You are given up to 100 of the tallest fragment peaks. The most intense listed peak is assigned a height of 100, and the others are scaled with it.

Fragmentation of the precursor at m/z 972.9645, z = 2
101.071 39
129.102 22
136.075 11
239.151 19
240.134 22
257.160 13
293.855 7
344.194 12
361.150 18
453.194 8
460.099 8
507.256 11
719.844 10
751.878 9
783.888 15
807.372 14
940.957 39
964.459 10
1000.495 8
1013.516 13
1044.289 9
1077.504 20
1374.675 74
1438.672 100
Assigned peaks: 807.372 [y7], 1077.504 [y10], 1438.672 [y13], 719.844 [y13^2+], 783.888 [y14^2+], 507.256 [b4], 257.160 [y2-17], 1013.516 [y10-64], 1374.675 [y13-64], 361.150 [b3-18], 964.459 [precursor-17^2+], 344.194 [internal-SQK], 101.071 [imm. Q], 136.075 [imm. Y]
Match: YSQKPTYGNVANSM[+15.9949]NVR
Confidence: fairly high, 90%
Calculated mass: 1943.9160 Da
Matched intensity: 70%
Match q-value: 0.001
Source protein: Trimethylamine methyltransferase (CPZ25_013865, A0A4P9C9U6)
Neutral mass: 1943.914 Da
Order not fixed by the main ion series: Y1-Q3, P5-Y7, G8-V10, A11-R17

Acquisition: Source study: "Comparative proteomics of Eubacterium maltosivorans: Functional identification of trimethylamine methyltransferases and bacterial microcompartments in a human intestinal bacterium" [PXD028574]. The sample analysed here came from Eubacterium maltosivorans. The proteins underwent trypsin digestion. Fragmentation: HCD; instrument: Orbitrap Exploris 480.